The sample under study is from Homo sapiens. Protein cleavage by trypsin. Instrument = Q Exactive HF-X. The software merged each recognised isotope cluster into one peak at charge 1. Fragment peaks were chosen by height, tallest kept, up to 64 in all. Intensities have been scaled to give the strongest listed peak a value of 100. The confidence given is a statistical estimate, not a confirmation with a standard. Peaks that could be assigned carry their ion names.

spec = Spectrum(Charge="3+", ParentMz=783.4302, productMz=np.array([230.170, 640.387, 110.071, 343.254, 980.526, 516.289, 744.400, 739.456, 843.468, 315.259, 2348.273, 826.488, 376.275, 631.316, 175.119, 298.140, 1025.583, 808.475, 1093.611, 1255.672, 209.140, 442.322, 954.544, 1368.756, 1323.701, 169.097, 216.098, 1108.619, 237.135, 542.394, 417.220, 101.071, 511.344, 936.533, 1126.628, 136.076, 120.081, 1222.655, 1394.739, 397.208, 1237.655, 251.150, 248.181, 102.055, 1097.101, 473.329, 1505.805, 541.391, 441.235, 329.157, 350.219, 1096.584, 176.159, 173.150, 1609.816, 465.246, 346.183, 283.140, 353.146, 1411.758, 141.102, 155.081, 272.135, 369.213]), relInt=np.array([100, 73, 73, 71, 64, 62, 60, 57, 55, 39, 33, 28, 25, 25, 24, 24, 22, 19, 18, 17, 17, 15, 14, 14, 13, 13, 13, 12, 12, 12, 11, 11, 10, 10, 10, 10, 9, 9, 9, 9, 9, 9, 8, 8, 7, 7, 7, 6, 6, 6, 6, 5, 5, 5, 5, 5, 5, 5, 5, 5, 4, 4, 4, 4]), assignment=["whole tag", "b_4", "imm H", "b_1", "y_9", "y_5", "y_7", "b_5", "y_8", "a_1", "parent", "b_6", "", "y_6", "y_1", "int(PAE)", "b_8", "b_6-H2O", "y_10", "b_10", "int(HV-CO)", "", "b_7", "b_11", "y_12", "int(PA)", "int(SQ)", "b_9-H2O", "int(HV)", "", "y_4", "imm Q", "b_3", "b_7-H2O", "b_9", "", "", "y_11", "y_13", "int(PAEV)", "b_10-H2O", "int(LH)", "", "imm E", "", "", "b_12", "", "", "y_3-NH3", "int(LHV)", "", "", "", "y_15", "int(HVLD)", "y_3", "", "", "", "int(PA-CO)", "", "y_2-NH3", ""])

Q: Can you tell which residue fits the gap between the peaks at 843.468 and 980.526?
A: Observed 137.058, residue mass 137.059, matched to histidine (H).

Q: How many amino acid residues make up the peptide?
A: The peptide is 20 residues long.

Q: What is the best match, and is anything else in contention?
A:
1) (+229.16)-IPAEVSQATELHVLDVAGNR	secure, 99%